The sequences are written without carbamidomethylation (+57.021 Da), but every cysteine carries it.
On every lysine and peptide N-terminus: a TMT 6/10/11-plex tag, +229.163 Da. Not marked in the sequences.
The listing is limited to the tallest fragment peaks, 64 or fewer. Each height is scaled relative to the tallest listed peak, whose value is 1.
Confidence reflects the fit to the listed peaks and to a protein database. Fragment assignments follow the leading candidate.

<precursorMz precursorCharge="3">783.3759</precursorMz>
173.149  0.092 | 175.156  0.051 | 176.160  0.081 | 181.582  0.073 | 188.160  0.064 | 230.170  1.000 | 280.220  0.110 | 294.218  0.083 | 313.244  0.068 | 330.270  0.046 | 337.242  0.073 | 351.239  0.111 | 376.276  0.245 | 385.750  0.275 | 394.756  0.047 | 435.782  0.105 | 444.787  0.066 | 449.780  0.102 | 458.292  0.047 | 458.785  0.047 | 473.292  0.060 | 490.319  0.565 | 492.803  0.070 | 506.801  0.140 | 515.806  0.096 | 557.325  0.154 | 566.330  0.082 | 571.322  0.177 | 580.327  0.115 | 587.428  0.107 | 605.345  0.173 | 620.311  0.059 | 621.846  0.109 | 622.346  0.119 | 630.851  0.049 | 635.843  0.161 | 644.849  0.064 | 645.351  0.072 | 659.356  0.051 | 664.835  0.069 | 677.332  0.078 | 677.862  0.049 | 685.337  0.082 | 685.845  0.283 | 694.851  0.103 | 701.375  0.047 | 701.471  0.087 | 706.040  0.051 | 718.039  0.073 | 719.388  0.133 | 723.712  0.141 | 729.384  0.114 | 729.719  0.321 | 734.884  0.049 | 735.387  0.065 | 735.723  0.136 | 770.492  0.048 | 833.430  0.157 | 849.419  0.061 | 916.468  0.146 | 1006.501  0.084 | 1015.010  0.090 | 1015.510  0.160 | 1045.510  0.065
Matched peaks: 376.276 y1 +K; 490.319 y2 +N; 605.345 y3 +D; 719.388 y4 +N; 833.430 y5 +N; 587.428 b1 +K; 294.218 b1^2; 701.471 b2 +N; 351.239 b2^2; 620.311 b6^2; 473.292 y2-17; 701.375 y4-18; 916.468 y6-64; 1045.510 y7-64; 770.492 b3-98; 385.750 b3-98^2; 449.780 b4-98^2; 506.801 b5-98^2; 571.322 b6-98^2; 635.843 b7-98^2; 230.170 tag ion
Proposed peptide: KNS(ph)QNEEM(ox)NNDNK [firm]
Modifications: phosphorylation on S3 and oxidation on M8; Chemical formula: C83[13C]12H158N24[15N]3O37PS; Intensity explained: 50%; Order not fixed by the main ion series: S3-E6, E7-M8

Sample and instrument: The sample derives from Plasmodium falciparum 3D7. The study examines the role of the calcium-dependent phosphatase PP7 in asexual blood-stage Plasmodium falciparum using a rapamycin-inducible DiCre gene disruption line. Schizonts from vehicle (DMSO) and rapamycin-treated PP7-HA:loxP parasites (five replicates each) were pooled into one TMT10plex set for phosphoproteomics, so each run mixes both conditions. The sample: strain: 3D7 DiCre PP7-HA:loxP; material: schizonts (saponin-lysed parasite pellet); medium: RPMI 1640 with Albumax II in human erythrocytes; extract: SMOAC phosphopeptide enrichment, basic reversed-phase fractionation; tmt channels: vehicle (DMSO) vs rapamycin-induced PP7 disruption, 5 each; fraction: fraction 4. Proteolysis: trypsin. The instrument in this experiment was Orbitrap Eclipse; ions were fragmented by HCD.